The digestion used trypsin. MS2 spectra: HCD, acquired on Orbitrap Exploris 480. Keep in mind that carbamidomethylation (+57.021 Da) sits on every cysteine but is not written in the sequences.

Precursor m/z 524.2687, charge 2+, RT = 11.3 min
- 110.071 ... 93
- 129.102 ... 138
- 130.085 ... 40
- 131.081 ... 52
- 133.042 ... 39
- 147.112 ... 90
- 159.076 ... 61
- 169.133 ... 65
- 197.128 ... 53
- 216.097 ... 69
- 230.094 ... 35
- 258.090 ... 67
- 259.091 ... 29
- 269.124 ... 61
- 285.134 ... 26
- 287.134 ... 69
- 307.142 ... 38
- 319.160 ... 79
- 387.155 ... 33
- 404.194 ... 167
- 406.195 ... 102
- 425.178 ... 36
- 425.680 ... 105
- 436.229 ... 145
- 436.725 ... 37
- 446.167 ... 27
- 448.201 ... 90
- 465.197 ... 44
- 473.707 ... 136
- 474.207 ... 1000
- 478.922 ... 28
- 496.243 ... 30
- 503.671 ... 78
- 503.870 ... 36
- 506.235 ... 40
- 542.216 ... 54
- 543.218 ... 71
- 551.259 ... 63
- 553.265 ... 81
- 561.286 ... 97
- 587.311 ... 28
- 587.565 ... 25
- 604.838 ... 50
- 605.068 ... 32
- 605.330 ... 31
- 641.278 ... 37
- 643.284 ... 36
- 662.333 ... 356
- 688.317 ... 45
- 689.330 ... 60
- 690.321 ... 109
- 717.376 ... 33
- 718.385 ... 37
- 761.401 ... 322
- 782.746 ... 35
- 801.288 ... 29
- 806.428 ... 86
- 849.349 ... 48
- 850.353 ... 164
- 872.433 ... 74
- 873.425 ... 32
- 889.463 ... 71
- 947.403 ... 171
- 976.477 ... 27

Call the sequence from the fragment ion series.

The precursor, m/z 524.2687 with charge state 2+, has neutral mass 1046.523 Da.

y fragments, read from the C-terminus, starting with one water and one proton (19.018):
y1 147.112: +128.094 = K
y3 319.160: +172.048 = a gap (could be D + G, in either order)
y4 448.201: +129.041 = E
y5 561.286: +113.085 = L/I
y6 662.333: +101.047 = T
y7 761.401: +99.068 = V
y8 889.463: +128.062 = Q
Step from the last y ion to MH+: 158.07 = a gap (could be A + S, or G + T, in either order)

Beginning at a proton (1.007), read the b ions from the N-terminus:
b2 159.076: +158.069 = a gap (could be A + S, or G + T, in either order)
b3 287.134: +128.058 = Q

That gives <gap 158.069>QVTLE<gap 172.048>K; these steps do not settle the rest. L = Leu or Ile.

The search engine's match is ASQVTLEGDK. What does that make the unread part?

158.069 = AS (calculated 158.069)
172.048 = GD (calculated 172.048)
Peptide mass: 1046.524 Da (calculated).

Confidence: 0.99
Fragment annotation: {"129.102": "y_1-H2O", "130.085": "y_1-NH3", "131.081": "a_2", "147.112": "y_1", "159.076": "b_2", "269.124": "b_3-H2O", "287.134": "b_3", "319.160": "y_3", "436.229": "y_8-H2O²⁺", "436.725": "y_8-NH3²⁺", "448.201": "y_4", "561.286": "y_5", "662.333": "y_6", "761.401": "y_7", "872.433": "y_8-NH3", "889.463": "y_8"}